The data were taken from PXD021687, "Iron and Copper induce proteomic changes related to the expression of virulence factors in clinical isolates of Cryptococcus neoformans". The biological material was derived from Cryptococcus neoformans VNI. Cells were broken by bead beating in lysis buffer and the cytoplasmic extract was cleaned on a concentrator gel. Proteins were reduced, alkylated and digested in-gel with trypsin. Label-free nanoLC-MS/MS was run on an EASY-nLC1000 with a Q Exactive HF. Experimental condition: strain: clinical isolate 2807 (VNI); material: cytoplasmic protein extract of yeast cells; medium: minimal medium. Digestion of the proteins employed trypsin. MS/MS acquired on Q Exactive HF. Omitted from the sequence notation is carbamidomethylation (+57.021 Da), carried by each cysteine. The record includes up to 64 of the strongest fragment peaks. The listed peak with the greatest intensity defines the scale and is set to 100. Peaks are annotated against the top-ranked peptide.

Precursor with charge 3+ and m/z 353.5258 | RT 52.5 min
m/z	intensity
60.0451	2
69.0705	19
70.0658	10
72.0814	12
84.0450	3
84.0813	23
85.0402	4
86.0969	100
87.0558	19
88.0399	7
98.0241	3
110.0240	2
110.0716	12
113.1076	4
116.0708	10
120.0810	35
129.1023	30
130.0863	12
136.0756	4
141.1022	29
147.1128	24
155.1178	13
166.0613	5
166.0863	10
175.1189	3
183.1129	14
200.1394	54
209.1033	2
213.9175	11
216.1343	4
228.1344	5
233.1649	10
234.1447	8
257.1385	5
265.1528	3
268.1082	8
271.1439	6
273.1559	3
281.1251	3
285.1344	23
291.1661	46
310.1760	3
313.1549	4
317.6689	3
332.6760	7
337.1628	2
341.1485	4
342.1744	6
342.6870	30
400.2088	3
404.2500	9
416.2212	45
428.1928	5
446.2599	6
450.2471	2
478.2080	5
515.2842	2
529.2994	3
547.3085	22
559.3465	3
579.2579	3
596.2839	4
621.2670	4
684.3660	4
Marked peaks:
147.1128	y1
234.1447	y2
291.1661	y3
404.2500	y4
547.3085	y5
684.3660	y6
342.6870	y6++
416.2212	y7++
228.1344	b2
129.1023	y1-H2O
130.0863	y1-NH3
216.1343	y2-H2O
273.1559	y3-H2O
529.2994	y5-H2O
265.1528	y5-H2O++
87.0558	a1
200.1394	a2
257.1385	FH-CO internal
281.1251	HE(+14.02) internal
285.1344	FH internal
428.1928	FHE(+14.02) internal
60.0451	immonium S
84.0813	immonium K-NH3
86.0969	immonium L/I
110.0716	immonium H
120.0810	immonium F
Proposed sequence: NIFHE(+14.02)IGSK [90%]
Monoisotopic mass: 1057.5556 Da; Mass error: -0.1 ppm; Bonds covered: 7 of 8